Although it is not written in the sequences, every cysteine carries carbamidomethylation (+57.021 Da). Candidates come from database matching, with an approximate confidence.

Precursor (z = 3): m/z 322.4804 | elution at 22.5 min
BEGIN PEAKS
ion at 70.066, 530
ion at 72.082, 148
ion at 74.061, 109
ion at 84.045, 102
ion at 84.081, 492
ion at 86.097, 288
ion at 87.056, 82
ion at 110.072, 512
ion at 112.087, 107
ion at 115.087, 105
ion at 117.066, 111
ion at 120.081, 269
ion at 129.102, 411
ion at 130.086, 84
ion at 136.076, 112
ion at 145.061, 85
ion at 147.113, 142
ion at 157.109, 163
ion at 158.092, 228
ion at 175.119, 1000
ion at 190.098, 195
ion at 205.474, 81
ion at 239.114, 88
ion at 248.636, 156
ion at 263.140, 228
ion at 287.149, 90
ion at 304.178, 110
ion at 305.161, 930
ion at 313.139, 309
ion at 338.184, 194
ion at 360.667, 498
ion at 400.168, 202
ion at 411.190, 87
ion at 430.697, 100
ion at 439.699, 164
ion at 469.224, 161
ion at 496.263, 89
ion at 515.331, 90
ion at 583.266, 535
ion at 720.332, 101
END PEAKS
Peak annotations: T immonium 74.061, N immonium 87.056, H immonium 110.072, R-NH3 immonium 112.087, a2 117.066, Y immonium 136.076, b2 145.061, y1-H2O 157.109, y1-NH3 158.092, y1 175.119, int(TH) 239.114, y2 338.184, y5 2+ 360.667, y6 2+ 411.190, y7-H2O 2+ 430.697, y7 2+ 439.699, y3 469.224, y4 583.266, y5 720.332
Possible identities: {"SGTHNMYR": "99%"}
Theoretical neutral mass: 964.4185 Da; Error: +0.9 ppm; Share of listed intensity explained: 47%; Bond coverage: 7 of 7; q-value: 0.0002; From protein: Large ribosomal subunit protein eL20 (RPL18A, Q02543); Taxon: Homo sapiens; Precursor neutral mass: 964.419 Da; Order taken from the database: none

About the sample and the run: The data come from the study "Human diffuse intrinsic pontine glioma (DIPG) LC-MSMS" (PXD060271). Derived from Homo sapiens. The sample: material: cells; extract: anti-Flag immunoprecipitation. The enzyme used for digestion was trypsin. Acquisition details: instrument Q Exactive HF, fragmentation HCD.